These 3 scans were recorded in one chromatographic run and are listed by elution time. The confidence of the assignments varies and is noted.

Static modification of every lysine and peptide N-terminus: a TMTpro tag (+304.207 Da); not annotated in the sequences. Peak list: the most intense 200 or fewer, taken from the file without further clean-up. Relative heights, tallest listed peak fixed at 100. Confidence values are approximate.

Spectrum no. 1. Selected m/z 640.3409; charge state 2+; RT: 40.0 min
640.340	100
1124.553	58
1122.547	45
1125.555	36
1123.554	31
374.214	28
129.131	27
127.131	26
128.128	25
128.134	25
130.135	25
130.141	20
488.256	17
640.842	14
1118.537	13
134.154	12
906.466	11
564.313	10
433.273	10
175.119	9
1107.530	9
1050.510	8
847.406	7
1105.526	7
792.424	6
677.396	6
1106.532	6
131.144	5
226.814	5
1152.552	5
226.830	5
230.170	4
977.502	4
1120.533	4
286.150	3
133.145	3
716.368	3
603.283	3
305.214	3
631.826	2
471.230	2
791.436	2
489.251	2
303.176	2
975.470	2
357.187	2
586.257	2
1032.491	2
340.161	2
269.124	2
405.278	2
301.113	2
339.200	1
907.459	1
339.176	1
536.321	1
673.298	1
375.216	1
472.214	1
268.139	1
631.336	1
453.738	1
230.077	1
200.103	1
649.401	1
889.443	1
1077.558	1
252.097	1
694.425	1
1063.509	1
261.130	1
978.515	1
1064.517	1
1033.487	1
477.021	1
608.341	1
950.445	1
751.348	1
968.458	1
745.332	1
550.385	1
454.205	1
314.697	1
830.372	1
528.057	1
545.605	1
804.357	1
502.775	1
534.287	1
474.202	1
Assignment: QMLNN[Deamidated]AQR
Assignment confidence: 60%
Lower-ranked matches: QMLN[Deamidated]NAQR (40%)
Peak assignments (best match):
m/z 175.119: y1
m/z 303.176: y2
m/z 374.214: y3
m/z 603.283: y5
m/z 716.368: y6
m/z 847.406: y7
m/z 433.273: b1
m/z 564.313: b2
m/z 677.396: b3
m/z 791.436: b4
m/z 906.466: b5
m/z 977.502: b6
m/z 286.150: y2-NH3
m/z 357.187: y3-NH3
m/z 471.230: y4-H2O
m/z 472.214: y4-NH3
m/z 586.257: y5-NH3
m/z 889.443: b5-NH3
m/z 405.278: a1
m/z 536.321: a2
m/z 649.401: a3
m/z 631.336: precursor-H2O++
m/z 631.826: precursor-NH3++
m/z 640.340: precursor++
m/z 301.113: int(NN[Deamidated]A)
m/z 474.202: int(MLNN[Deamidated])
m/z 305.214: tag ion
m/z 127.131: reporter
m/z 128.128: reporter
m/z 128.134: reporter
m/z 129.131: reporter
m/z 130.135: reporter
m/z 130.141: reporter
m/z 131.144: reporter
m/z 133.145: reporter
m/z 134.154: reporter
m/z 375.216: y3 isotope
m/z 640.842: precursor++ isotope

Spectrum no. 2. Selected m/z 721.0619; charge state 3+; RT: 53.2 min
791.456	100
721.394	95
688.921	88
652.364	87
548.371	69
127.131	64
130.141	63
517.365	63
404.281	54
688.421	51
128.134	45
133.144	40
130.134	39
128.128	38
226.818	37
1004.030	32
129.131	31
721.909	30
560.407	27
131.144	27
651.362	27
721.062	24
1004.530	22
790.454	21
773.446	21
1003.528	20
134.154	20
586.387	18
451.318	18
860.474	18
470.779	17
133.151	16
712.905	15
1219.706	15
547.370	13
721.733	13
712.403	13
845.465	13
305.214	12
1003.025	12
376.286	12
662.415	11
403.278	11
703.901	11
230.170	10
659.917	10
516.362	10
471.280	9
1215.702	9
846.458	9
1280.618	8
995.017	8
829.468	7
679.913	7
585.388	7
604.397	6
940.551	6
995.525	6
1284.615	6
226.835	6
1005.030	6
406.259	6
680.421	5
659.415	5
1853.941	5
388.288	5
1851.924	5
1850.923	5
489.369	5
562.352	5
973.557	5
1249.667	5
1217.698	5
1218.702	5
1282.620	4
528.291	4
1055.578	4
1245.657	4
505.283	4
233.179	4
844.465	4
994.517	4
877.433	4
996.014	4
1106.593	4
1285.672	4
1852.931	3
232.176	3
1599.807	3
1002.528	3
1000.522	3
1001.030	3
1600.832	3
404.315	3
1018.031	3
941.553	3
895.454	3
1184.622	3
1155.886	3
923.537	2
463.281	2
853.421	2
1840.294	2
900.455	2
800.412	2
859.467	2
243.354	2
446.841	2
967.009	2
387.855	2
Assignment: TGVSNTLEN[Deamidated]EFKGR
Assignment confidence: 55%
Lower-ranked matches: anything else (45%)
Peak assignments:
m/z 940.551: y5
m/z 470.779: y5++
m/z 1055.578: y6
m/z 528.291: y6++
m/z 1184.622: y7
m/z 1599.807: y11
m/z 800.412: y11++
m/z 406.259: b1
m/z 463.281: b2
m/z 562.352: b3
m/z 1106.593: b8
m/z 923.537: y5-NH3
m/z 846.458: b6-H2O
m/z 721.062: precursor+++
m/z 305.214: tag ion
m/z 127.131: reporter
m/z 128.128: reporter
m/z 128.134: reporter
m/z 129.131: reporter
m/z 130.134: reporter
m/z 130.141: reporter
m/z 131.144: reporter
m/z 133.144: reporter
m/z 133.151: reporter
m/z 134.154: reporter
m/z 471.280: y5++ isotope
m/z 941.553: y5 isotope

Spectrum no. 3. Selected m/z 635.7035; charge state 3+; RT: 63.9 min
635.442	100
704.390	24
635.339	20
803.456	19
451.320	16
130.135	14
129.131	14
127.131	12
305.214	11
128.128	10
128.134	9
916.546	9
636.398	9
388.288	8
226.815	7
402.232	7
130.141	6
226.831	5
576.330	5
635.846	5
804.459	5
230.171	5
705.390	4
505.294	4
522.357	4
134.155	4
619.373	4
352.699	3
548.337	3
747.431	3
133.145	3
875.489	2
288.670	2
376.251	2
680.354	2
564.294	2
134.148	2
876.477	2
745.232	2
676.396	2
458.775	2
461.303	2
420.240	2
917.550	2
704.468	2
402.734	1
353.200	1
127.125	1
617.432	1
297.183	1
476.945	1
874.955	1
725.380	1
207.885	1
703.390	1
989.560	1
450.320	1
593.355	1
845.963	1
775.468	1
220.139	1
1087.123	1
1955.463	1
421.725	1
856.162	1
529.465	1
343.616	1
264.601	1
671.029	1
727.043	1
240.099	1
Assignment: AEAQVIIEQAN[Ammonia-loss]K
Assignment confidence: 75%
Lower-ranked matches: anything else (25%)
Peak assignments:
m/z 451.320: y1
m/z 548.337: y2
m/z 619.373: y3
m/z 747.431: y4
m/z 876.477: y5
m/z 989.560: y6
m/z 376.251: b1
m/z 505.294: b2
m/z 576.330: b3
m/z 704.390: b4
m/z 803.456: b5
m/z 916.546: b6
m/z 676.396: a4
m/z 775.468: a5
m/z 305.214: tag ion
m/z 127.125: reporter
m/z 127.131: reporter
m/z 128.128: reporter
m/z 128.134: reporter
m/z 129.131: reporter
m/z 130.135: reporter
m/z 130.141: reporter
m/z 133.145: reporter
m/z 134.148: reporter
m/z 134.155: reporter
m/z 705.390: b4 isotope
m/z 804.459: b5 isotope
m/z 917.550: b6 isotope

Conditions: Protease for the digest: trypsin. What were the spectra measured on? Orbitrap Fusion Lumos.